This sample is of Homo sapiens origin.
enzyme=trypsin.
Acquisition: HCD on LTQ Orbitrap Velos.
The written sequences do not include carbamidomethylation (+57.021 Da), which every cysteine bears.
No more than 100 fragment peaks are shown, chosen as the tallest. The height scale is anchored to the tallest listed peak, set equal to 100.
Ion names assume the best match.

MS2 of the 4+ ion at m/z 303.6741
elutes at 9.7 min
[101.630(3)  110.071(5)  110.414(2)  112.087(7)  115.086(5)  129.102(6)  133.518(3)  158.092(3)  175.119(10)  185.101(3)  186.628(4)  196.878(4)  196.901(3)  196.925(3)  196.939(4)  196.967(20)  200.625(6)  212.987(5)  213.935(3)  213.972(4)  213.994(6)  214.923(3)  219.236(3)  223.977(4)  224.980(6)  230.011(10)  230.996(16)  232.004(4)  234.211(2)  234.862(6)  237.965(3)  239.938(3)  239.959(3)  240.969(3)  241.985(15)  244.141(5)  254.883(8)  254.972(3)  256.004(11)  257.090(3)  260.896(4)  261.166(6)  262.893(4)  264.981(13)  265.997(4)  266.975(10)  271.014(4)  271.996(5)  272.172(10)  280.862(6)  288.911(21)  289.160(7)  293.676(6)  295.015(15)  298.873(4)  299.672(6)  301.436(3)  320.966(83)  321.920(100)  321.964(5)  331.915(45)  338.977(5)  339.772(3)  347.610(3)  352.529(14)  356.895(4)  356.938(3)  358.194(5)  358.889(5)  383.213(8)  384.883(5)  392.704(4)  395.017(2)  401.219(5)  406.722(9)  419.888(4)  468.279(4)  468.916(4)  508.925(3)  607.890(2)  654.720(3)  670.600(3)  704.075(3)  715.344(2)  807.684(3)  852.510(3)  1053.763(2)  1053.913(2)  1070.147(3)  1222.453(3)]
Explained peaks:
y1 175.119
y2 272.172
y5++ 293.676
y6++ 358.194
y7++ 406.722
y9+++ 352.529
b2 244.141
b3++ 200.625
b7++ 392.704
y1-NH3 158.092
b3-NH3 383.213
imm R-NH3 112.087
First choice: RSRPETGRPR
Conf.: 90%
Modifications: none
Formula: C48H86N22O15
Mass error: +2.5 ppm
Bond coverage: 8 of 9
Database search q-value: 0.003
Order not shown by the fragments: T6-G7